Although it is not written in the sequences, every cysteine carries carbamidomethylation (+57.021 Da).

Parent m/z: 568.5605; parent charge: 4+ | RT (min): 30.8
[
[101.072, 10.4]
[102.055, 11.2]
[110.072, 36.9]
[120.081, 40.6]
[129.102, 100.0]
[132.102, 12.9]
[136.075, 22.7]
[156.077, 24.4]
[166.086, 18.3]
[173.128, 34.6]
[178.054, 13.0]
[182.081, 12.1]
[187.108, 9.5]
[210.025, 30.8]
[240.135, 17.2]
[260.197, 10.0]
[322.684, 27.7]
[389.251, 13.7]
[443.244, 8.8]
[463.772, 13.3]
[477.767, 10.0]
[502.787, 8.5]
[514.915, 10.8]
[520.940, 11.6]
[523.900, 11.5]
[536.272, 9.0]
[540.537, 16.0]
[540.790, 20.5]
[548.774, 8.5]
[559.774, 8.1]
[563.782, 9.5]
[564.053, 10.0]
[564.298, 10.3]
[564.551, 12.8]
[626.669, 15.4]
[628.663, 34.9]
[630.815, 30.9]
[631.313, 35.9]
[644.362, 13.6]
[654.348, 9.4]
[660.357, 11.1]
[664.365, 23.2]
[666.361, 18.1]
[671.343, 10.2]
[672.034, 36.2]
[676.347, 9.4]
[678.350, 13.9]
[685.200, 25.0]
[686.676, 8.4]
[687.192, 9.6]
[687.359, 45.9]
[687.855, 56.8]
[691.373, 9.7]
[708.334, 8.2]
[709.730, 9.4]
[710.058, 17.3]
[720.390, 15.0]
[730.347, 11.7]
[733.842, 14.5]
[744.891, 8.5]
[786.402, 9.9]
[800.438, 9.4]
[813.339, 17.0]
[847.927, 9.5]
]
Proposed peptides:
#1 GSLGNIHHKPGGGQVEVKSEKL 75%
Measured neutral mass: 2270.213 Da
Peaks accounted for: imm. Q 101.072; imm. E 102.055; imm. H 110.072; y1 132.102; b3-H2O 240.135; y2 260.197; y13+++ 443.244; b11-H2O++ 540.790; parent-H2O++++ 564.053; parent-NH3++++ 564.298; parent-NH3++++ 13C 564.551; y13++ 664.365; b20+++ 671.343; y19+++ 672.034; y20+++ 709.730; y20+++ 13C 710.058; b15++ 720.390

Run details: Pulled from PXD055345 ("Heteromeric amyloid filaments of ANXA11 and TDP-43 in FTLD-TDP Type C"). The material is from Homo sapiens. Recorded for this sample: material: prefrontal cortex, sarkosyl-insoluble filament extract; clinical group: FTLD-TDP type C; extract: sarkosyl-insoluble, chymotrypsin digest; fraction: 3. Digestion enzyme: chymotrypsin. The peptide ions were fragmented by HCD; the mass spectrometer was Q Exactive Plus.